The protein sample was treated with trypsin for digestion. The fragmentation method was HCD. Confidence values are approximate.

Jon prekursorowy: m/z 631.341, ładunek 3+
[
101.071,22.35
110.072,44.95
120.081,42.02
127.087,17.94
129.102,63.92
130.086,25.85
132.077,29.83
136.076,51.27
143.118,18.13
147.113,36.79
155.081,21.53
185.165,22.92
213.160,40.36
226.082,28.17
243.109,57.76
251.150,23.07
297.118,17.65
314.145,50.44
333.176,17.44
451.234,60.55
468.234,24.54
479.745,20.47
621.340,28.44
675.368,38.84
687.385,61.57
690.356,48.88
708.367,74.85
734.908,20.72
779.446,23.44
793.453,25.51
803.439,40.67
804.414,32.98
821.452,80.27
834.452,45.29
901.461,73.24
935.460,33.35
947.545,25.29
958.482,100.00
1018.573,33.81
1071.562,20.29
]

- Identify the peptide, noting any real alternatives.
  HLVGVDSLIGPETQIGEK (prob. 99%)

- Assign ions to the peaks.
  147.113 is y(1), 333.176 is y(3), 675.368 is y(6), 804.414 is y(7), 901.461 is y(8), 451.234 is y(8)++, 958.482 is y(9), 479.745 is y(9)++, 1071.562 is y(10), 251.150 is b(2), 621.340 is b(6), 708.367 is b(7), 821.452 is b(8), 129.102 is y(1)-H2O, 130.086 is y(1)-NH3, 690.356 is b(7)-H2O, 803.439 is b(8)-H2O, 793.453 is a(8), 127.087 is internal-GP-CO, 155.081 is internal-GP, 185.165 is internal-LV-CO, 213.160 is internal-LV, 101.071 is Q immonium, 110.072 is H immonium

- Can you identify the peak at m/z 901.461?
  The ion at m/z 901.461 is y(8), corresponding to the last 8 residues (PETQIGEK), charge 1+.

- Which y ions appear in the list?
  y1, y3, y6, y7, y8, y9 and y10.